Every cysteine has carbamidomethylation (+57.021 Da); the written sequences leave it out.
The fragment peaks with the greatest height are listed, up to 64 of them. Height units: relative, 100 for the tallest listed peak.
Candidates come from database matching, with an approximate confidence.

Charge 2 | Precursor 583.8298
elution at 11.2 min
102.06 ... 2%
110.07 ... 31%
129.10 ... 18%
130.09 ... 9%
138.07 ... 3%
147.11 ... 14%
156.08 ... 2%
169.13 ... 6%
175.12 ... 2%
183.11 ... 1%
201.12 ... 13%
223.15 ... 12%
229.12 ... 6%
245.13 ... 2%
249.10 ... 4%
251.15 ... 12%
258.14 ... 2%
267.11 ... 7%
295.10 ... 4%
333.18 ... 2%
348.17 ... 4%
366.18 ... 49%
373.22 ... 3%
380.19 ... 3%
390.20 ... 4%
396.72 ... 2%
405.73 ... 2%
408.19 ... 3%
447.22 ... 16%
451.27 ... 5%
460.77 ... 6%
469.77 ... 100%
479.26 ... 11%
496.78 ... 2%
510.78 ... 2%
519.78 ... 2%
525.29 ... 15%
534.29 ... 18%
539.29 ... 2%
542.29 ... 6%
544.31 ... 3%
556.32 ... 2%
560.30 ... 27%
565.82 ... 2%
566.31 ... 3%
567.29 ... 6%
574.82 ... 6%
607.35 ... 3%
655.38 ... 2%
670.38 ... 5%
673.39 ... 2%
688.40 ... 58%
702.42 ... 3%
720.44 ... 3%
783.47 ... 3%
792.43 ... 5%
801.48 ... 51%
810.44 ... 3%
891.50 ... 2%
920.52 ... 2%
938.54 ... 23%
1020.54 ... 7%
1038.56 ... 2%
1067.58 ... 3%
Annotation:
* 147.11 = y1 +K
* 333.18 = y3 +GE
* 390.20 = y4 +G
* 447.22 = y5 +G
* 560.30 = y6 +L
* 688.40 = y7 +K
* 801.48 = y8 +I
* 938.54 = y9 +H
* 469.77 = y9++
* 1067.58 = y10 +E
* 534.29 = y10++
* 229.12 = b2 +VE
* 366.18 = b3 +H
* 479.26 = b4 +I
* 607.35 = b5 +K
* 720.44 = b6 +L
* 891.50 = b9 +GGG
* 1020.54 = b10 +E
* 510.78 = b10++
* 129.10 = y1-H2O
* 130.09 = y1-NH3
* 258.14 = y2-H2O
* 542.29 = y6-H2O
* 670.38 = y7-H2O
* 783.47 = y8-H2O
* 920.52 = y9-H2O
* 460.77 = y9-H2O++
* 525.29 = y10-H2O++
* 348.17 = b3-H2O
* 702.42 = b6-H2O
* 201.12 = a2
* 451.27 = a4
* 574.82 = prec-H2O++
* 223.15 = int HI-CO
* 249.10 = int EH-H2O
* 251.15 = int HI
* 267.11 = int EH
* 380.19 = int EHI
* 102.06 = imm(E)
* 110.07 = imm(H)
Potential peptides:
* VEHIKLGGGEK, probability 0.99
Modifications: none
Chemical formula: C51H87N15O16
Calculated mass: 1165.6455 Da
From protein: Methylcrotonoyl-CoA carboxylase beta chain, mitochondrial (MCCC2, Q9HCC0)
Location: 60-70
Protein's organism: Homo sapiens
Order taken from the database: none

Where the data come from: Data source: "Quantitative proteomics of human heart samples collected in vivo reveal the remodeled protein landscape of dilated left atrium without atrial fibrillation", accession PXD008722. Taxon: Homo sapiens. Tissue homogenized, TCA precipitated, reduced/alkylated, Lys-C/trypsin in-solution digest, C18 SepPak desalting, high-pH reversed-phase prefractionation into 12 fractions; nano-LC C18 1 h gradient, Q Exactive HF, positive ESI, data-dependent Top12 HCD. Conditions of this sample: material: right atrium biopsy; clinical group: mitral valve regurgitation; fraction: 3. Proteins were subjected to digestion with trypsin. The data were collected using HCD fragmentation.